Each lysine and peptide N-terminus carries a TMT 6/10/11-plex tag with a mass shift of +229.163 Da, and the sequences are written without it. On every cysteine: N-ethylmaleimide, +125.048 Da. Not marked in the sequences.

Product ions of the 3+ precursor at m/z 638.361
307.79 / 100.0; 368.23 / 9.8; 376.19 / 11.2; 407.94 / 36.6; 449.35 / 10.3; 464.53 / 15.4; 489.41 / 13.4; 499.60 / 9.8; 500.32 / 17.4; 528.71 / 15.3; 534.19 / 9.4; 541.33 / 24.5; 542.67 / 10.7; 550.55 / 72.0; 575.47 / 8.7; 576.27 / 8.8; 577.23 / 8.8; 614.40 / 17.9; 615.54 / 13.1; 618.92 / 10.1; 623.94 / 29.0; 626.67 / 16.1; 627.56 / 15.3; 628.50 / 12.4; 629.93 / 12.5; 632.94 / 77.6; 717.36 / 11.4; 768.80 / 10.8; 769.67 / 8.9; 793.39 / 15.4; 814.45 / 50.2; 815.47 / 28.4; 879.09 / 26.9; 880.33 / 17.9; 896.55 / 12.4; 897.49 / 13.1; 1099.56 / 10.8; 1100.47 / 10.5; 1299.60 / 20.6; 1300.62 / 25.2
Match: RLDPSEATPCIK
Assignment confidence: 99%
Modifications: only the fixed ones; Bonds covered: 6 of 11; Residues whose order the peaks leave open: R1-D3, P4-E6, A7-T8
Annotated peaks: 307.79 [b3^2] | 376.19 [y1] | 407.94 [y4^2] | 464.53 [b6^2] | 489.41 [y2] | 499.60 [b7^2 or b2] | 541.33 [b8-18^2] | 550.55 [b8^2] | 614.40 [b3] | 717.36 [y3] | 814.45 [y4] | 815.47 [y4 iso1] | 897.49 [y5-18] | 1099.56 [b8] | 1299.60 [y9]

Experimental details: Species: Mus musculus. Enzyme used for proteolysis: trypsin. Which instrument and fragmentation? LTQ Orbitrap Velos and CID. Fragment masses are of low resolution, good to about 0.5 m/z.